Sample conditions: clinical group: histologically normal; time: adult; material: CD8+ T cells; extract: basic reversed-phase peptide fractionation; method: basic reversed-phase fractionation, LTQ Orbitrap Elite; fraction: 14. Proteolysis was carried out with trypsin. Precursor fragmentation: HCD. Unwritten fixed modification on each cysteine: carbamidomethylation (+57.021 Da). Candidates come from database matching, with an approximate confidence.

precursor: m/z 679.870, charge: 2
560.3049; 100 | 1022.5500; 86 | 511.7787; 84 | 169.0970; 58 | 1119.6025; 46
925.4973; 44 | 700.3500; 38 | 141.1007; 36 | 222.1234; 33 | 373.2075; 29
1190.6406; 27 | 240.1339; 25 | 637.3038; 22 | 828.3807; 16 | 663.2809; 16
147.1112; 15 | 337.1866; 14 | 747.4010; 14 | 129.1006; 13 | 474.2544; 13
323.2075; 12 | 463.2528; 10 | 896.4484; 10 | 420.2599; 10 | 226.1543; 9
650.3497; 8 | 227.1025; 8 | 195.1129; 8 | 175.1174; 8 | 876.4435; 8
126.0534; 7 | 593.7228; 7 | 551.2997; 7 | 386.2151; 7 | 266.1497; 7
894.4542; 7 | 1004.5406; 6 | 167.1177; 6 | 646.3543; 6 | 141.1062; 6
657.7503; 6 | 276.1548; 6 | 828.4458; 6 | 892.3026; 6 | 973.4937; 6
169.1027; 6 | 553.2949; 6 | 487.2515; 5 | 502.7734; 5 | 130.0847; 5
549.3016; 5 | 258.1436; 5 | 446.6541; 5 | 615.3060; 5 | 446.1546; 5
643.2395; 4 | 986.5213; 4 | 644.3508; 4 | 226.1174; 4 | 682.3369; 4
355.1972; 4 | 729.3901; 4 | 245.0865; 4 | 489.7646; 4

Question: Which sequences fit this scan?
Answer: APAPPPKPETPEK
Assignment confidence: almost certain, 99%

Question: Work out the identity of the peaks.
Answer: 129.1006 [y1-H2O] | 130.0847 [y1-NH3] | 141.1007 [a2] | 147.1112 [y1] | 167.1177 [internal PP-CO] | 169.0970 [b2] | 195.1129 [internal PP] | 222.1234 [b3-H2O] | 226.1543 [internal PK] | 227.1025 [internal PE] | 240.1339 [b3] | 258.1436 [y2-H2O] | 266.1497 [internal PAP] | 276.1548 [y2] | 323.2075 [internal PPK] | 337.1866 [b4] | 355.1972 [y3-H2O] | 373.2075 [y3] | 420.2599 [internal PPPK] | 463.2528 [y8++] | 474.2544 [y4] | 502.7734 [y9-H2O++] | 511.7787 [y9++] | 549.3016 [internal PPKPE] | 551.2997 [y10-H2O++] | 553.2949 [internal PKPET] | 560.3049 [y10++] | 644.3508 [y12++] | 646.3543 [internal PPPKPE] | 650.3497 [internal PPKPET] | 682.3369 [y6-H2O] | 700.3500 [y6] | 828.4458 [y7] | 925.4973 [y8] | 986.5213 [b10] | 1004.5406 [y9-H2O] | 1022.5500 [y9] | 1119.6025 [y10] | 1190.6406 [y11]

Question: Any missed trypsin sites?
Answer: Count: 0.

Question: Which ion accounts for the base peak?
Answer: That's y10++ at m/z 560.3049, in other words the last 10 residues (PPPKPETPEK), charge 2+.

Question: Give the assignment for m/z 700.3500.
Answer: The peak at m/z 700.3500 is assigned to y6, which represents the last 6 residues (PETPEK), charge 1+.